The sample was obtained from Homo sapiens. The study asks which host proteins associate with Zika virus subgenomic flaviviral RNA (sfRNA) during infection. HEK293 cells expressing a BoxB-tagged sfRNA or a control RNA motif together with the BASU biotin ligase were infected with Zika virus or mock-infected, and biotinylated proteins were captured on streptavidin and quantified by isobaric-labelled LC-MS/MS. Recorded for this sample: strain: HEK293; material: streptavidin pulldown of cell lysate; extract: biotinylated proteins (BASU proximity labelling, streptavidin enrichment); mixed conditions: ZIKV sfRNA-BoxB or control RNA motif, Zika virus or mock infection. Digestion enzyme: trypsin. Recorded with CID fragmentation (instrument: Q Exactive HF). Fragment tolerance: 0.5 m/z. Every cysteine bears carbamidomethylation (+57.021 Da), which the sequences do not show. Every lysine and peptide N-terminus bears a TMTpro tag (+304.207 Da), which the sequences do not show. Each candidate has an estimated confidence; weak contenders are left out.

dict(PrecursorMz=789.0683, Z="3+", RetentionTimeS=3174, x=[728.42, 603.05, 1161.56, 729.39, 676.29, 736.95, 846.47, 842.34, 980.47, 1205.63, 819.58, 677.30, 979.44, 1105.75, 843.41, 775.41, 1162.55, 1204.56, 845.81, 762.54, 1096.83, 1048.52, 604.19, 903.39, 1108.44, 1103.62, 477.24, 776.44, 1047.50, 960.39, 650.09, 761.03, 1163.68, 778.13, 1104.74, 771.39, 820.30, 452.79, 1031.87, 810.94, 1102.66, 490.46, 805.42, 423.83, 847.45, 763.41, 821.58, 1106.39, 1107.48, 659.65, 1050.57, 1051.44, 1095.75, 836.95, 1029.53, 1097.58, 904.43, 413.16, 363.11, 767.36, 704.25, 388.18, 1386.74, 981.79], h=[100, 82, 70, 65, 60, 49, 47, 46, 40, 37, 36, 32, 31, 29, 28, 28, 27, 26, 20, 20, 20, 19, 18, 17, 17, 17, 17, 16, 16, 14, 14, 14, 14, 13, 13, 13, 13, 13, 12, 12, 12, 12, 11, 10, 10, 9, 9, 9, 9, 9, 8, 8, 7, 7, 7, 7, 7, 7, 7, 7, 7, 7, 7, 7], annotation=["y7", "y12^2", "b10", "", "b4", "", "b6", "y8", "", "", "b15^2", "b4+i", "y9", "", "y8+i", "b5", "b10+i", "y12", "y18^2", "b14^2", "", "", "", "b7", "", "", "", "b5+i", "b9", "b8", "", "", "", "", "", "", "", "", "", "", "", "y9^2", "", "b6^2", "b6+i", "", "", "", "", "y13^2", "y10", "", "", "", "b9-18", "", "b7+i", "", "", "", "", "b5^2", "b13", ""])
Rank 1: GAQDVAGGSNPGAHNPSANLAR - confident
Elemental formula: C91[13C]7H158N32[15N]2O34
Bond coverage: 11 of 21
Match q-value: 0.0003
Protein: Insulin receptor substrate 4 (IRS4, O14654)